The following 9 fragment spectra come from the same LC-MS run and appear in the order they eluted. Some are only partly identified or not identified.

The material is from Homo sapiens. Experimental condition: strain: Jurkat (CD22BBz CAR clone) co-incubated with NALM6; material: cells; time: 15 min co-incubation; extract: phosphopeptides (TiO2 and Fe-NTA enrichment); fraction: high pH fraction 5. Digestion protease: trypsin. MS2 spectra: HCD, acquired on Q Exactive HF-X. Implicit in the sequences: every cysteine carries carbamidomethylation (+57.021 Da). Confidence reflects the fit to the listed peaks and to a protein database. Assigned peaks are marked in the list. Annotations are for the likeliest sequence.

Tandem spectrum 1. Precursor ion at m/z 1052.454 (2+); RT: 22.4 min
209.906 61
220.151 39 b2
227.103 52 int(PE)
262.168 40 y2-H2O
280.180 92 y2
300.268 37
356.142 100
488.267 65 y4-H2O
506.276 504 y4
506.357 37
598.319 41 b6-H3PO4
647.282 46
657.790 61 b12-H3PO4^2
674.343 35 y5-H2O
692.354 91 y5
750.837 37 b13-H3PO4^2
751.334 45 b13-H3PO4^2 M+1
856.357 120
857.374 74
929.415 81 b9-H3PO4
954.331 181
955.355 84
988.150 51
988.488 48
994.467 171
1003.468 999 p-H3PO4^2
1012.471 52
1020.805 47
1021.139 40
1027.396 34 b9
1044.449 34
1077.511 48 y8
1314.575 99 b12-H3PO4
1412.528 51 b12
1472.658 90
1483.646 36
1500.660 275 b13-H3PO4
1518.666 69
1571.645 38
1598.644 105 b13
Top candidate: R[+6.0201]GHTAS[+79.9663]ESDEQQWPEEK[+4.0251]
Certainty: weak
Other candidates: R[+6.0201]GHT[+79.9663]ASESDEQQWPEEK[+4.0251] - very weak; R[+6.0201]GHTASES[+79.9663]DEQQWPEEK[+4.0251] - very weak
Protein match: Sister chromatid cohesion protein PDS5 homolog B (PDS5B, Q9NTI5); Location: 1252-1268; Neutral mass: 2102.893 Da

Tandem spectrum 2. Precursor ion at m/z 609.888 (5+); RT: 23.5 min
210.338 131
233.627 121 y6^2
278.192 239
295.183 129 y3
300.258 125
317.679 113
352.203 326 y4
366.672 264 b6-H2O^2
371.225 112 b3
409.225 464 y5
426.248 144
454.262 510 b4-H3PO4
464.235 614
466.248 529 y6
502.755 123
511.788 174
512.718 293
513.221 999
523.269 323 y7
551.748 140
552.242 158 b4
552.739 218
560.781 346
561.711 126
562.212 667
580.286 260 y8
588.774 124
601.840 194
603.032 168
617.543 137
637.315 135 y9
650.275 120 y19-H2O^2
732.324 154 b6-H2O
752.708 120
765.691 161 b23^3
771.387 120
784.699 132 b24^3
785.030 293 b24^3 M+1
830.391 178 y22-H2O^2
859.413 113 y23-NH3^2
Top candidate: R[+6.0201]AHT[+79.9663]PTPGIYMGR[+6.0201]PTHSGGGGGGGGGGGGGGGGR[+6.0201]
Certainty: strong
Bonds covered: 11 of 33; Protein match: Transformer-2 protein homolog alpha (TRA2A, Q13595); Location: 199-232; Neutral mass: 3044.404 Da; Order taken from the database: R1-H3, P5-G23, G32-R34

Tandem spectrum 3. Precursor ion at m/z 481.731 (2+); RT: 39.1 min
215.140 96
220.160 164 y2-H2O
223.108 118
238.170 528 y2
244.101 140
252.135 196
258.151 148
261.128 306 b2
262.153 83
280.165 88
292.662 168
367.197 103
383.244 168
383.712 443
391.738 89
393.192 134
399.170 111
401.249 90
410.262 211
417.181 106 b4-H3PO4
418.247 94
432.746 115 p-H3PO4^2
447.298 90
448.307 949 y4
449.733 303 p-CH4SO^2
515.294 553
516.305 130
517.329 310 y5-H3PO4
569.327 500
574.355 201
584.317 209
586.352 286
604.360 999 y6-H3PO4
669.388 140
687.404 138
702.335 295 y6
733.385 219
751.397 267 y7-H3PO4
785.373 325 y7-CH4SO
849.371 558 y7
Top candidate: IM[+15.9949]SS[+79.9663]PLSK[+4.0251]
Certainty: strong
Bonds covered: 4 of 7; Neutral mass: 961.447 Da; Order taken from the database: S3-S4, P5-L6, S7-K8

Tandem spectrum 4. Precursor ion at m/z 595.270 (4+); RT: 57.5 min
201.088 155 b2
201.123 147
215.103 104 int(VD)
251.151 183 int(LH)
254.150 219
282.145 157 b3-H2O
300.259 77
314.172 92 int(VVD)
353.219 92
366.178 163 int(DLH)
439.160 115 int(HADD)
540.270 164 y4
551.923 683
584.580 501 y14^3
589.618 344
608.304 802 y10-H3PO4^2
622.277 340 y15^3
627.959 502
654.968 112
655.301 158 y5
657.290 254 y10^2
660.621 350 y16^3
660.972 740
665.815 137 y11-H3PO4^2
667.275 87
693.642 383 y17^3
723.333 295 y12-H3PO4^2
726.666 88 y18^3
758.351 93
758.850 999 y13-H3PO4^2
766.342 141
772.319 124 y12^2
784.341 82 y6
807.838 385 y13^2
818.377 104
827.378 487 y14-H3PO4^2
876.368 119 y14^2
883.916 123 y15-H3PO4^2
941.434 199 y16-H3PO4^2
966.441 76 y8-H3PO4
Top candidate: EAVVDLHADDSR[+6.0201]IS[+79.9663]EDETER[+6.0201]
Certainty: moderate
Other candidates: EAVVDLHADDS[+79.9663]R[+6.0201]ISEDETER[+6.0201] - very weak
Protein match: Apoptotic chromatin condensation inducer in the nucleus (ACIN1, Q9UKV3); Location: 885-904; Neutral mass: 2377.051 Da

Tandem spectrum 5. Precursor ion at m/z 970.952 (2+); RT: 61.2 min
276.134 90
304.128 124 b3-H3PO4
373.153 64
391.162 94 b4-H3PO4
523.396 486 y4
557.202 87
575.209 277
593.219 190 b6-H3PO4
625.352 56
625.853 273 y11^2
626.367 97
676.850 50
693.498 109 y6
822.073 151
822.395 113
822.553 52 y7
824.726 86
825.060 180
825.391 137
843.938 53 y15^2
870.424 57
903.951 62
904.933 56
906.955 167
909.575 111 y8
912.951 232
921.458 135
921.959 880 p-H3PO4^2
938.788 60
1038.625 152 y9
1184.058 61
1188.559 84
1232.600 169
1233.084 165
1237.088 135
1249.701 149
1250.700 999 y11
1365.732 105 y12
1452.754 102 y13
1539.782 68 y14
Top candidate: S[+79.9663]SFSSDPDESEGIPLK[+4.0251]R[+6.0201]
Certainty: weak
Other candidates: SS[+79.9663]FSSDPDESEGIPLK[+4.0251]R[+6.0201] - weak
Protein match: Isoform Short of Proliferation marker protein Ki-67 (MKI67, P46013-2); Location: 127-143; Neutral mass: 1939.889 Da

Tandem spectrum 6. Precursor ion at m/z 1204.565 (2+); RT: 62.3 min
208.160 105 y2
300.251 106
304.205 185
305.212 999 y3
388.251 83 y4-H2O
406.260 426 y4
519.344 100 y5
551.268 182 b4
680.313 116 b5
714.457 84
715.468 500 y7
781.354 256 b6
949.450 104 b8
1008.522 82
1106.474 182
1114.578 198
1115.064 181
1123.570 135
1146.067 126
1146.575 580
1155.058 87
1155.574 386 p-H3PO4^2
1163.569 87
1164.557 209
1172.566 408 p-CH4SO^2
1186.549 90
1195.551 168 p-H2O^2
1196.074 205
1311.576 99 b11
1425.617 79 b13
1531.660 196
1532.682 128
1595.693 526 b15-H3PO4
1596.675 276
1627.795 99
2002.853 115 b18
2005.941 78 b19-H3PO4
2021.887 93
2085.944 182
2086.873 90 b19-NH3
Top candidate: SR[+6.0201]WDETPASQM[+15.9949]GGST[+79.9663]PVLTPGK[+4.0251]
Certainty: strong
Other candidates: SR[+6.0201]WDETPASQM[+15.9949]GGS[+79.9663]TPVLTPGK[+4.0251] - very weak
Bonds covered: 11 of 21; Protein match: Splicing factor 3B subunit 1 (SF3B1, O75533); Location: 336-357; Neutral mass: 2407.115 Da; Order taken from the database: S1-D4, P7-A8, S9-M11, S14-T15, P16-V17, G21-K22

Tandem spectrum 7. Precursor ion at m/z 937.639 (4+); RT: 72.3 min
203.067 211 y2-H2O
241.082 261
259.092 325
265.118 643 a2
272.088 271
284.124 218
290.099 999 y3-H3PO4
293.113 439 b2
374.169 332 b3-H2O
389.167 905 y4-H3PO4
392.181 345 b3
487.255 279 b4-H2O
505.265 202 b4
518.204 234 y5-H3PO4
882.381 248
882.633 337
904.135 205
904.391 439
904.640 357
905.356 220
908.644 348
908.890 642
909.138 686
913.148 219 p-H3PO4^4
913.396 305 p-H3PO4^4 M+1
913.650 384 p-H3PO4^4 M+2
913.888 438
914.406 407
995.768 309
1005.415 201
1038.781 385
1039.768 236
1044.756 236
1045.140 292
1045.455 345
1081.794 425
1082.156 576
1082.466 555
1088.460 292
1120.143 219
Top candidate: EYVLLHESSDTSEIDR[+6.0201]K[+4.0251]DDEDEEEEEEVS[+79.9663]DS
Certainty: very weak
Other candidates: EYVLLHES[+79.9663]SDTSEIDR[+6.0201]K[+4.0251]DDEDEEEEEEVSDS - very weak; EYVLLHESSDTSEIDR[+6.0201]K[+4.0251]DDEDEEEEEEVSDS[+79.9663] - very weak; EYVLLHESS[+79.9663]DTSEIDR[+6.0201]K[+4.0251]DDEDEEEEEEVSDS - very weak
Neutral mass: 3746.527 Da

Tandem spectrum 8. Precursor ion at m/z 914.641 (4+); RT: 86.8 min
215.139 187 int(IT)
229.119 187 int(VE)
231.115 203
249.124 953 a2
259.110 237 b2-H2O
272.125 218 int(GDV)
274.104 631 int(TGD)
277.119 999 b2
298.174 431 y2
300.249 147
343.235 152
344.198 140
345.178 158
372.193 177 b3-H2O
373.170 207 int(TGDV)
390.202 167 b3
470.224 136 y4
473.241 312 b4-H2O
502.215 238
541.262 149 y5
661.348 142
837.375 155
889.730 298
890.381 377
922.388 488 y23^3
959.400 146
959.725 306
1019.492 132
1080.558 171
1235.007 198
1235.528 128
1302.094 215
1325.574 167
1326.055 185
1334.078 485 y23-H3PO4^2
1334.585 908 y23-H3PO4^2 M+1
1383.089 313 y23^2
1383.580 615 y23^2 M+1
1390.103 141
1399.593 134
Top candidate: EFITGDVEPTDAES[+79.9663]EWHSENEEEEK[+4.0251]LAGDM[+15.9949]K[+4.0251]
Certainty: very weak
Other candidates: EFITGDVEPTDAESEWHS[+79.9663]ENEEEEK[+4.0251]LAGDM[+15.9949]K[+4.0251] - very weak; EFITGDVEPT[+79.9663]DAESEWHSENEEEEK[+4.0251]LAGDM[+15.9949]K[+4.0251] - very weak
Neutral mass: 3654.535 Da

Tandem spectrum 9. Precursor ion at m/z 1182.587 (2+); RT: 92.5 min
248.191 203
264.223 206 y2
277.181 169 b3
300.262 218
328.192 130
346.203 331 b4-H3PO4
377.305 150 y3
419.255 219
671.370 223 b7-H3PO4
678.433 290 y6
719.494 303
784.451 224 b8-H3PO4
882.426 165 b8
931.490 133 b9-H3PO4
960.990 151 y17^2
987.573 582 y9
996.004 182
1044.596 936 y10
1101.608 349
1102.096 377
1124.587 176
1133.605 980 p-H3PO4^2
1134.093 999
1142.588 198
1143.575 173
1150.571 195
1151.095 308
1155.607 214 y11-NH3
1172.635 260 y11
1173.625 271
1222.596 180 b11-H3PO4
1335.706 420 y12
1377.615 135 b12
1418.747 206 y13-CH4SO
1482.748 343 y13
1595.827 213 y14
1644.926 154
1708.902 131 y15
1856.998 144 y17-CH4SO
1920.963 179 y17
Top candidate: GSK[+4.0251]S[+79.9663]PDLLM[+15.9949]YQGPPDTAEIIK[+4.0251]
Certainty: strong
Bonds covered: 12 of 20; Protein match: Alpha-ketoglutarate dehydrogenase component 4 (KGD4, P82909); Location: 58-78; Neutral mass: 2363.159 Da; Order taken from the database: G1-K3, P5-D6, P13-D15, T16-E18, I20-K21